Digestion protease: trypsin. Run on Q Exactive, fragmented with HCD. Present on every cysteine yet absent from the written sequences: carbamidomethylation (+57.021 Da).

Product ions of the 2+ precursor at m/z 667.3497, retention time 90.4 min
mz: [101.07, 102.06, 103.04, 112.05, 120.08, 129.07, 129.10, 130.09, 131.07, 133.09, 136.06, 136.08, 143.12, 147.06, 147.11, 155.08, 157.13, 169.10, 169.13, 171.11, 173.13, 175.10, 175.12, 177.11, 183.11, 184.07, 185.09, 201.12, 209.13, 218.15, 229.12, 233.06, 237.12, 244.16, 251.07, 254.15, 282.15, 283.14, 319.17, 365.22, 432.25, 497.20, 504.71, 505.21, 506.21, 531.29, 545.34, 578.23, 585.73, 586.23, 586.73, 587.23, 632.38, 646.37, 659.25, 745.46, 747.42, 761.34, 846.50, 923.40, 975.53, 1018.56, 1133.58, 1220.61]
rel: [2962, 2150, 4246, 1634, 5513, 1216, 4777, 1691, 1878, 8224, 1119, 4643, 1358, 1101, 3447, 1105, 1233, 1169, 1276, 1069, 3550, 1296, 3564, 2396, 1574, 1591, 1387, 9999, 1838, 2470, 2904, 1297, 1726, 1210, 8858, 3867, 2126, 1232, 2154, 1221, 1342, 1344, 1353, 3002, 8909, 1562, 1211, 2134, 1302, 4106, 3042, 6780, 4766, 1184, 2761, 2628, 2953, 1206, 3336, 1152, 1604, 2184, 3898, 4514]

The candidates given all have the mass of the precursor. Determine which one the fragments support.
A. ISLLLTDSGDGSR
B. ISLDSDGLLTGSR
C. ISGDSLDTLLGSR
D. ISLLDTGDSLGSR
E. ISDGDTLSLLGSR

It is E, ISDGDTLSLLGSR.

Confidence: firm
Annotation: a2 (173.13) | y1 (175.12) | b2-H2O (183.11) | b2 (201.12) | y3 (319.17) | y4 (432.25) | y5 (545.34) | y6 (632.38) | y7 (745.46) | y8 (846.50) | y10 (1018.56) | y11 (1133.58) | y12 (1220.61)